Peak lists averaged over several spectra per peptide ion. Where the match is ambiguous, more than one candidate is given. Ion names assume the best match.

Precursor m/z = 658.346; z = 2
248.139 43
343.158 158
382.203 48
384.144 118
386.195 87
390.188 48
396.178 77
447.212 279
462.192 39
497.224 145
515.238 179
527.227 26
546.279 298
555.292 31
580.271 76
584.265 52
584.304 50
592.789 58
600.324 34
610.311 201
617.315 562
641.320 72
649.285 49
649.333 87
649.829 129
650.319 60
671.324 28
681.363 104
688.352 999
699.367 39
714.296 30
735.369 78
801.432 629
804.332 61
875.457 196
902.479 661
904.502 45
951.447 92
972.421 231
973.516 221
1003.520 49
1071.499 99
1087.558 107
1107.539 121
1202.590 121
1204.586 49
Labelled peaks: b3 (343.158), y3 (390.188), b4-H2O (396.178), y4 (447.212), b5-H2O (497.224), b5 (515.238), y5 (546.279), y12-H2O++ (592.789), b6-H2O (610.311), y6 (617.315), parent-H2O++ (649.333), parent-NH3++ (649.829), y7-NH3 (671.324), y7 (688.352), y8 (801.432), y9 (902.479), y10 (973.516), y11 (1087.558), y12 (1202.590)
Sequence: LDNATIAAVGENK
Confidence: confident, 99%
Competing matches: none found
Modified residues: none; Elemental formula: C55H94N16O21; Bond coverage: 10 of 12; Stretches of unproven order: E11-K13

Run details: Species sampled: Zea mays. Peptide fragmentation: CID.